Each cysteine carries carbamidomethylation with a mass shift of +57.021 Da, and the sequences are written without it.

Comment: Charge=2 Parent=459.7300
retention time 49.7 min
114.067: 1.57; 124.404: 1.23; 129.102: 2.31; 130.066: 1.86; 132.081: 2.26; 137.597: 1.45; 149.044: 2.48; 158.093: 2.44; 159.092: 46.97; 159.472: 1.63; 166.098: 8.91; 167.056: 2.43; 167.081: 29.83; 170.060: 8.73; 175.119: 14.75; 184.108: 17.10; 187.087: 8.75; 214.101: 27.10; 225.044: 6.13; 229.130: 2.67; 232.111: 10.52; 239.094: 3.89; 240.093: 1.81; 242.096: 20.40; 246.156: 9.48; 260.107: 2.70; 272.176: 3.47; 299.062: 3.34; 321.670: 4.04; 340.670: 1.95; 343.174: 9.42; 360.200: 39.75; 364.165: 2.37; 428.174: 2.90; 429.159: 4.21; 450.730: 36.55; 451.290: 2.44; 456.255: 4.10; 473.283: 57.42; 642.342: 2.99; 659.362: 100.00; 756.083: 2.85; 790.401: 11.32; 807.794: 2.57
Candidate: QMWLNAR
Confidence: 90%
Competing matches: none close
Mods: none
Chemical formula: C40H63N13O10S
Theoretical neutral mass: 917.4542 Da
Error: -9.5 ppm
Explained intensity: 72%
Cleavages seen: 6 of 6
Protein: Plasmalemma vesicle-associated protein (PLVAP, Q9BX97)
Order not fixed by the main ion series: none
What each peak is:
y5	659.362
y4	473.283
imm(W)	159.092
y3	360.200
parent-H2O 2+	450.730
b2-H2O	242.096
y1	175.119
y6	790.401
a2	232.111
y2	246.156
y3-NH3	343.174
b3-NH3	429.159
y4-NH3	456.255
y5-NH3 2+	321.670
y5-NH3	642.342
b3-H2O	428.174
b2	260.107
y2-NH3	229.130
y1-NH3	158.093

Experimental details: Sample species: Homo sapiens. MS2 fragmentation method: HCD.